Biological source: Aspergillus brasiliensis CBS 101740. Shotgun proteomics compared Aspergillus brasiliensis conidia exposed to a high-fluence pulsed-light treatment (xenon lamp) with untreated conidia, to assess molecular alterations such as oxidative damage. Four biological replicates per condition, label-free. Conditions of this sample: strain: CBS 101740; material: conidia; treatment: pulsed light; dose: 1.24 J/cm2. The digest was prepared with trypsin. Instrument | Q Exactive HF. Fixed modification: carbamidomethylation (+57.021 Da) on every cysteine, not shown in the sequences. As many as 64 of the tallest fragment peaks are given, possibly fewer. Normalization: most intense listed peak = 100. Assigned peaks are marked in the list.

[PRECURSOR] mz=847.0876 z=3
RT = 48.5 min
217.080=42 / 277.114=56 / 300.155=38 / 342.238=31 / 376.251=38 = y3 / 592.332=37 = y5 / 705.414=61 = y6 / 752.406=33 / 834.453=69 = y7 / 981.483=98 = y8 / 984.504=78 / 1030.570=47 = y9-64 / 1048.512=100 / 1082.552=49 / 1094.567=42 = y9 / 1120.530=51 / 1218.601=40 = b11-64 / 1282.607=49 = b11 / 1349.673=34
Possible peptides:
  ILQHM[Oxidation]VDTQAEYIM[Oxidation]ELTDKTK | good
Theoretical neutral mass: 2538.2346 Da
Backbone bonds with an ion: 7 of 20
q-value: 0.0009
Organism: Aspergillus brasiliensis
Measured neutral mass: 2538.241 Da